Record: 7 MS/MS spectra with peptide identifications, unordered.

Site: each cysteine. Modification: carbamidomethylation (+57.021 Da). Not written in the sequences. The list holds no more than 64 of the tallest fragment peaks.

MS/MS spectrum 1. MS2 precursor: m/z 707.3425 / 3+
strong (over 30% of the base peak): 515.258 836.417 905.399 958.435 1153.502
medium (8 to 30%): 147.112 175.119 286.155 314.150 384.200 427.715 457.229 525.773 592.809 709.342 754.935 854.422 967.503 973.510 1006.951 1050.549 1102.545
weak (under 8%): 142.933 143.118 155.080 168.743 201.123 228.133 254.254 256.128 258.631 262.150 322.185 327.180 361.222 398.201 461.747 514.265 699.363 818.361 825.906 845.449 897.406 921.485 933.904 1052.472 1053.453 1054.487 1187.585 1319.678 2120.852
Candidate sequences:
- RHYPVNSITFSSTDPQDR	secure
Peak assignments: y1+ = 175.119; y4+ = 515.258; y7+ = 818.361; y8+ = 905.399; y9+ = 1052.472; y10+ = 1153.502; b3+ = 457.229; b5++ = 327.180; b6++ = 384.200; b7+ = 854.422; b7++ = 427.715; b8+ = 967.503; b7-H2O+ = 836.417; b9-H2O+ = 1050.549; b9-H2O++ = 525.773; internal-SI = 201.123; internal-PVNS = 398.201

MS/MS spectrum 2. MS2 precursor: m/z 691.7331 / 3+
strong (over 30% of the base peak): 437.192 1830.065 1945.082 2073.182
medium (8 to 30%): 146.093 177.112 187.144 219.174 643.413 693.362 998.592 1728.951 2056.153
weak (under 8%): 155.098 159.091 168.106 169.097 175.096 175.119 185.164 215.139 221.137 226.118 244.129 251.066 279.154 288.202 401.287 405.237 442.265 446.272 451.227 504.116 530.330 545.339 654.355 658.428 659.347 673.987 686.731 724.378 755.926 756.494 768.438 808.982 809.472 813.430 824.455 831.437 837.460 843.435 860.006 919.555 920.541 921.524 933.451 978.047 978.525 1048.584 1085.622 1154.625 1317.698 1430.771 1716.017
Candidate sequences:
- KDNVIRLWEYLLELLR	secure
Peak assignments: y1+ = 175.119; y2+ = 288.202; y3+ = 401.287; y4+ = 530.330; y5+ = 643.413; y6+ = 756.494; y7+ = 919.555; y8+ = 1048.584; y12++ = 808.982; y13+ = 1716.017; y14+ = 1830.065; y15+ = 1945.082; b2+ = 244.129; b9+ = 1154.625; b10+ = 1317.698; b10++ = 659.347; b11+ = 1430.771; b2-H2O+ = 226.118; precursor+ = 2073.182; immonium W = 159.091

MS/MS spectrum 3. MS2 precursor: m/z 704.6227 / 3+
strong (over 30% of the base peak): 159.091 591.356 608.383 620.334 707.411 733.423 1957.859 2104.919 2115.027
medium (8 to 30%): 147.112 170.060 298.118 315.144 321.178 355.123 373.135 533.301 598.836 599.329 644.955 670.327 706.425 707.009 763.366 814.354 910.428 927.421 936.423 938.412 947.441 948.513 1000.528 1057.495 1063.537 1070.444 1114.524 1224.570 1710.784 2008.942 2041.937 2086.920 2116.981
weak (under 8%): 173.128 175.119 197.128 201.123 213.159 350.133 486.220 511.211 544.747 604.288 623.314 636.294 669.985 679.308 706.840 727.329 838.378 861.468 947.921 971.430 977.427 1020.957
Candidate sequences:
- EDQLLCTDCYSNEYSSK	probable
Peak assignments: y1+ = 147.112; y3+ = 321.178; y6+ = 727.329; y7+ = 814.354; y8+ = 977.427; b3+ = 373.135; b4+ = 486.220; b3-H2O+ = 355.123

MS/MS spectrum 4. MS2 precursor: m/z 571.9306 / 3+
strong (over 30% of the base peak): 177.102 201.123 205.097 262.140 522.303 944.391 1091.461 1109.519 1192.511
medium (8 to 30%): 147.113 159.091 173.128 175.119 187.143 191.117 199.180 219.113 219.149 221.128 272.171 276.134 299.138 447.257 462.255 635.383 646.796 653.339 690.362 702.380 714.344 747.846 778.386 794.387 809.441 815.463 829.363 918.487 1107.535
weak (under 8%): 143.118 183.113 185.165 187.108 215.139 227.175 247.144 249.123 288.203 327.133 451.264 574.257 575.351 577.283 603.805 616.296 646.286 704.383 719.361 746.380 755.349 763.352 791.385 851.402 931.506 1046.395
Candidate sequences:
- GFAFVTFDDHDTVDK	secure
Peak assignments: y1+ = 147.113; y2+ = 262.140; y4+ = 462.255; y5+ = 577.283; y6+ = 714.344; y7+ = 829.363; y8+ = 944.391; y9+ = 1091.461; y10+ = 1192.511; y11++ = 646.286; y13++ = 755.349; b2+ = 205.097; b3+ = 276.134; a2+ = 177.102; internal-VT-CO = 173.128; internal-VT-H2O = 183.113; internal-FA-CO = 191.117; internal-VT = 201.123; internal-FA = 219.113; internal-FV-CO = 219.149; internal-TF-CO = 221.128; internal-FV = 247.144; internal-TF = 249.123

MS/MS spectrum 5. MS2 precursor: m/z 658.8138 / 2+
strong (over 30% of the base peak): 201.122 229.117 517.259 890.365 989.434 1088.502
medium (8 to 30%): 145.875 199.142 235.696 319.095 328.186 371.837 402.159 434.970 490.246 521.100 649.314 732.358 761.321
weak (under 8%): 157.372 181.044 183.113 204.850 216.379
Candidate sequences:
- VEVVEEDGPSEK	probable
Peak assignments: y5+ = 517.259; y7+ = 761.321; y8+ = 890.365; y9+ = 989.434; y10+ = 1088.502; b2+ = 229.117; b3+ = 328.186; a2+ = 201.122; internal-VV = 199.142

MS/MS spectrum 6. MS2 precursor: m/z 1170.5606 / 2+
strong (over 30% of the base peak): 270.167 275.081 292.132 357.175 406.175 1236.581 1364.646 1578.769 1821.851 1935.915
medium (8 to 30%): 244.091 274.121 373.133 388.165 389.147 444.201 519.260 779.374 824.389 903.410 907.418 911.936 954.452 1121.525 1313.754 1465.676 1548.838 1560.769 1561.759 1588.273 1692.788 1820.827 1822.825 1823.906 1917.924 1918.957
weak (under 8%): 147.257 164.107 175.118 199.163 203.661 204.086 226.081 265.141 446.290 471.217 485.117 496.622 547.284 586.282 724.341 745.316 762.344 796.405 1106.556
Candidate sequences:
- EENVGLHQTLDQTLNELNCI	secure
Peak assignments: y2+ = 292.132; y3+ = 406.175; y4+ = 519.260; y6+ = 762.344; y13+ = 1561.759; b3+ = 373.133; b7+ = 779.374; b8+ = 907.418; b11+ = 1236.581; b12+ = 1364.646; b13+ = 1465.676; b14+ = 1578.769; b15+ = 1692.788; b16+ = 1821.851; y2-H2O+ = 274.121; y3-H2O+ = 388.165; y3-NH3+ = 389.147; y6-NH3+ = 745.316; b13-H2O++ = 724.341; b14-H2O+ = 1560.769; b17-NH3+ = 1917.924; internal-EN-H2O = 226.081; internal-EN = 244.091; internal-NC = 275.081; internal-LDQ = 357.175; internal-NELN = 471.217

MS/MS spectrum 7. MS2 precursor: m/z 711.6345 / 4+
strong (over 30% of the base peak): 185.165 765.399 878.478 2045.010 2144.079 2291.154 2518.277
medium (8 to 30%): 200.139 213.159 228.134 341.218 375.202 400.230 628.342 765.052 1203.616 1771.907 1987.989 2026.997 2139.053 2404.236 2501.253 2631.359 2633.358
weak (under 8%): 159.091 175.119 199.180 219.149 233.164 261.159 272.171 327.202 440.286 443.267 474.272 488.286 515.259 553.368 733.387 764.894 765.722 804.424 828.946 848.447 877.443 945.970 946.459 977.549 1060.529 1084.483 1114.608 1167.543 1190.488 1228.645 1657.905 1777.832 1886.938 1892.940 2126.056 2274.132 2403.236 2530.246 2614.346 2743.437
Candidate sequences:
- VLINLFVGTDDKNSVNHVIHIDQPR	secure
Peak assignments: y1+ = 175.119; y2+ = 272.171; y3+ = 400.230; y4+ = 515.259; y5+ = 628.342; y6+ = 765.399; y7+ = 878.478; y8+ = 977.549; y9+ = 1114.608; y10+ = 1228.645; y13++ = 764.894; y14++ = 828.946; y15+ = 1771.907; y16+ = 1886.938; y17+ = 1987.989; y18+ = 2045.010; y19+ = 2144.079; y20+ = 2291.154; y21+ = 2404.236; y22+ = 2518.277; y23+ = 2631.359; b2+ = 213.159; b4+ = 440.286; b5+ = 553.368; y18-H2O+ = 2026.997; y19-H2O+ = 2126.056; y20-NH3+ = 2274.132; y22-NH3+ = 2501.253; y23-NH3+ = 2614.346; a2+ = 185.165; internal-IN-CO = 200.139; internal-IN = 228.134; internal-LF-CO = 233.164; internal-LF = 261.159; internal-LIN = 341.218; internal-NLF = 375.202; internal-NLFV = 474.272; internal-INLF = 488.286

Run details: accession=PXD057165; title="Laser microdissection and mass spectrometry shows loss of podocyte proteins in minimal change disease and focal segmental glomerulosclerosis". The sample was prepared from Homo sapiens. Observational proteomic study comparing podocyte proteins in laser-microdissected glomeruli from kidney biopsies of adults with minimal change disease and primary focal segmental glomerulosclerosis against membranous nephropathy (proteinuric control) and time-zero kidney transplant biopsies (nonproteinuric control). Each case was processed and analysed separately by label-free LC-MS/MS. The proteins had been digested by trypsin. Mass spectrometer: Q Exactive.